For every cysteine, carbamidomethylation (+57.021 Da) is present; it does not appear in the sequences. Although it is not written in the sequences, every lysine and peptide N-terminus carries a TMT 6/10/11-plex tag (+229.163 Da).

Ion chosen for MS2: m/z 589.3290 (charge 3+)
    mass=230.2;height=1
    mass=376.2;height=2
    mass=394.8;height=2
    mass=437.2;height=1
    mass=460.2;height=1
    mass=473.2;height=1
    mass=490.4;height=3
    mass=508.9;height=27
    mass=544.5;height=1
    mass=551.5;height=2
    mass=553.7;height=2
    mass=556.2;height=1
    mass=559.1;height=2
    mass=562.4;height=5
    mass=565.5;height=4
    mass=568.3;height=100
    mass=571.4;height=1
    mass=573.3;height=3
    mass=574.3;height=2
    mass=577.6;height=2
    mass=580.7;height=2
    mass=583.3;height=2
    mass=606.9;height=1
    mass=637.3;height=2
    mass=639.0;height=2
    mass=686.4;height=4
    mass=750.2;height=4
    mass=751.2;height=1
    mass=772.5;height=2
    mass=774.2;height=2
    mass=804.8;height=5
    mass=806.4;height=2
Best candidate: LRCELDIM[+15.9949]NK
How sure: 99%
Calculated mass: 1764.9632 Da; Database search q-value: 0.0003; Source protein: Protein cereblon (CRBN, Q96SW2); Organism: Homo sapiens; Neutral mass: 1764.965 Da; Residues the ladder does not order: L1-D6
Peak identities:
| m/z | ion |
|---|---|
| 508.9 | b6(2+) |
| 565.5 | b7(2+) |
| 750.2 | y4 |
| 490.4 | y2 |
| 376.2 | y1 |
| 583.3 | prec-18(3+) |
| 639.0 | b8(2+) |
| 751.2 | y4 M+1 |

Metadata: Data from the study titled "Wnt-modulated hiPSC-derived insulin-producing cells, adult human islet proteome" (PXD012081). Sample: Homo sapiens. Conditions of this sample: run type: fraction series; material: hiPSC-derived pancreatic endocrine cells and adult pancreatic islets (mixed in TMT pool); extract: basic pH reversed-phase peptide fraction. Protease for the digest: trypsin. Note that the data were acquired on Orbitrap Fusion with CID fragmentation. MS2 resolution: low (0.5 m/z tolerance).